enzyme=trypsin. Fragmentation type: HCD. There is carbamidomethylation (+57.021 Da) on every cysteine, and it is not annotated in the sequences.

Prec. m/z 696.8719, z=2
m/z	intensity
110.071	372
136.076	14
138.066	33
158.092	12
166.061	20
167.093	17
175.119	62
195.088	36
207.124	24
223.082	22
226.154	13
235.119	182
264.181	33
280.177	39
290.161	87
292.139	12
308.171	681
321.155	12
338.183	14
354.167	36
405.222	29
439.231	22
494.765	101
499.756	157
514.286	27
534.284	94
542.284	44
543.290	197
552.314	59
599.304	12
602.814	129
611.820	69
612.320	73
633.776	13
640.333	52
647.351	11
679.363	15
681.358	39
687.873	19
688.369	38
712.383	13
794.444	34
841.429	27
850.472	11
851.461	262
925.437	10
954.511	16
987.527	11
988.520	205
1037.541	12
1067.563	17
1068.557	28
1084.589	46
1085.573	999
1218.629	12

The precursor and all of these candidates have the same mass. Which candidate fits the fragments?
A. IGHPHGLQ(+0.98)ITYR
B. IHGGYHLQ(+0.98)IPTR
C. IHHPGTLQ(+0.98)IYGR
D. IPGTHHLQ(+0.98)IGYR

A - IGHPHGLQ(+0.98)ITYR. Looking at matched b and y ions, we get 21 for A, 6 for B, 5 for C and 4 for D.

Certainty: very high
Fragment ions: Imm-H at 110.071, Imm-Y at 136.076, y1-NH3+ at 158.092, internal-GH-CO at 167.093, y1+ at 175.119, internal-GH at 195.088, internal-HP-CO at 207.124, internal-HP at 235.119, a3+ at 280.177, b3-H2O+ at 290.161, internal-GHP at 292.139, b3+ at 308.171, y2-NH3+ at 321.155, y2+ at 338.183, b4+ at 405.222, y3+ at 439.231, y8++ at 494.765, a5+ at 514.286, y9-H2O++ at 534.284, b5+ at 542.284, y9++ at 543.290, y4+ at 552.314, b6+ at 599.304, y10-H2O++ at 602.814, y10++ at 611.820, y10++ 13C at 612.320, y11++ at 640.333, internal-PHGLQ(+0.98)I at 647.351, y5+ at 681.358, precursor-H2O++ at 687.873, b7+ at 712.383, y6+ at 794.444, b8+ at 841.429, y7+ at 851.461, b9+ at 954.511, y8+ at 988.520, b10-H2O+ at 1037.541, y9-H2O+ at 1067.563, y9-NH3+ at 1068.557, y9+ at 1085.573, b11+ at 1218.629